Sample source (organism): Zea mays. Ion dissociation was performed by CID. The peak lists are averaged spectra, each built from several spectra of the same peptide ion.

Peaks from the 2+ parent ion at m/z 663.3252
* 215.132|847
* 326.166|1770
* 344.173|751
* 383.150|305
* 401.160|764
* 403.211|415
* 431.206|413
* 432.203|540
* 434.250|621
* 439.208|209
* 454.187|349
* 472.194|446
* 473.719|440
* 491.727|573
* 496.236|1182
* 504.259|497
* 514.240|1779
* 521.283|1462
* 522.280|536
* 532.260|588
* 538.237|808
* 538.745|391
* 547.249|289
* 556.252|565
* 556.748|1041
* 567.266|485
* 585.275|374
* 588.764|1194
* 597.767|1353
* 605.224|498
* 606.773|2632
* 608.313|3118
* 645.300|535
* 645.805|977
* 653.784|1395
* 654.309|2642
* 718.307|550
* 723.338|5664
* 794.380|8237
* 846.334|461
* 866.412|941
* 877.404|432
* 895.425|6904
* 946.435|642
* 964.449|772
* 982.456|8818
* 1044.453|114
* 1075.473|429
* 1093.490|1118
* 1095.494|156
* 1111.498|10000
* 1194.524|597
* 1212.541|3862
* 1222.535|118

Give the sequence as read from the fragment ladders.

A precursor at m/z 663.3252 with charge 2+ means a neutral mass of 1324.636 Da.

Stepping through the y ions from the C-terminus, beginning from water plus a proton (19.018):
y 434.250: +415.232 = a gap, not read here
y 521.283: +87.033 = S
y 608.313: +87.030 = S
y 723.338: +115.025 = D
y 794.380: +71.042 = A
y 895.425: +101.045 = T
y 982.456: +87.031 = S
y 1111.498: +129.042 = E
y 1212.541: +101.043 = T
Mass difference, last y ion to MH+: 113.10 = L/I

b ions in order from the N-terminus, measured from a proton (1.007):
b2 215.132: +214.125 = possibly L/I + T
b3 344.173: +129.041 = E
b4 431.206: +87.033 = S
b5 532.260: +101.054 = T
b7 718.307: +186.047 = possibly A + D, or E + G

Sequence with mass gaps: LTESTADSS{415.232}. Leu and Ile weigh the same, so both are written L.

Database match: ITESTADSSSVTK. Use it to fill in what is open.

415.232 Da is SVTK, whose residues add up to 415.243.
Its calculated mass is 1324.636 Da, and the precursor gives 1324.636.

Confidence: firm, 99%
Peaks accounted for:
- 215.13: b2
- 326.17: b3-H2O
- 344.17: b3
- 403.21: a4
- 431.21: b4
- 434.25: y4
- 439.21: y9-H2O²⁺
- 491.73: y10²⁺
- 504.26: y5-NH3
- 514.24: b5-H2O
- 521.28: y5
- 522.28: y5 iso1
- 532.26: b5
- 547.25: y11-H2O²⁺
- 556.25: y11²⁺
- 585.28: b6-H2O
- 597.77: y12-H2O²⁺
- 606.77: y12²⁺
- 608.31: y6
- 654.31: p-H2O²⁺
- 718.31: b7
- 723.34: y7
- 794.38: y8
- 877.40: y9-H2O
- 895.43: y9
- 964.45: y10-H2O
- 982.46: y10
- 1093.49: y11-H2O
- 1111.50: y11
- 1194.52: y12-H2O
- 1212.54: y12